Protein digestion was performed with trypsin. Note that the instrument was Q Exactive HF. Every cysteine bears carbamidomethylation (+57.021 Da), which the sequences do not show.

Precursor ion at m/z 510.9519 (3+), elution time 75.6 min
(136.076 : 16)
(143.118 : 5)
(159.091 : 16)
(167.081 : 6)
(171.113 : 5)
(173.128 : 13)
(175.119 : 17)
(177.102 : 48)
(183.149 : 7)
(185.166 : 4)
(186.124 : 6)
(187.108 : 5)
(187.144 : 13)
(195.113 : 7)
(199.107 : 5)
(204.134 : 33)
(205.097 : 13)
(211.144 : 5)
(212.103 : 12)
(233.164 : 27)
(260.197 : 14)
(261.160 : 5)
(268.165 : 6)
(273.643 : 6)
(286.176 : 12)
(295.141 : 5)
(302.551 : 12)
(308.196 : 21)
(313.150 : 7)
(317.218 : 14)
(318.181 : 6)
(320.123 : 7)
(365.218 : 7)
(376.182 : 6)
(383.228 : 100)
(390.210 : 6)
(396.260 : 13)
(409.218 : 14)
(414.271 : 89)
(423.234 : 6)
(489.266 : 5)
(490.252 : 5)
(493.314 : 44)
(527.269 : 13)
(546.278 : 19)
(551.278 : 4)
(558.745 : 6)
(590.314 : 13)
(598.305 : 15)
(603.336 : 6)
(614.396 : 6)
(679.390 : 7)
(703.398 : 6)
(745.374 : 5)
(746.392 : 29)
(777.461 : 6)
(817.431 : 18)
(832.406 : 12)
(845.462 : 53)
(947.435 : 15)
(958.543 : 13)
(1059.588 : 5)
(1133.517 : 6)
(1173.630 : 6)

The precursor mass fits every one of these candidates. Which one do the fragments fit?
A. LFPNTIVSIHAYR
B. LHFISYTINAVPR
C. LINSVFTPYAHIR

Candidate A. The number of matched b and y ions is 11 for A, 2 for B and 1 for C.

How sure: 0.99
What each peak is:
136.08  immonium Y
175.12  y1
233.16  a2
261.16  b2
273.64  y4++
295.14  int PNT-H2O
313.15  int PNT
409.22  y3
423.23  y7++
546.28  y4
746.39  y6
845.46  y7
958.54  y8
1059.59  y9
1173.63  y10
Probably mixed in: LGFITIGDGK (2+, m/z 510.79): b2 171.11, y2 204.13, b3 318.18, y4 376.18, y5 489.27, y6 590.31, y7 703.40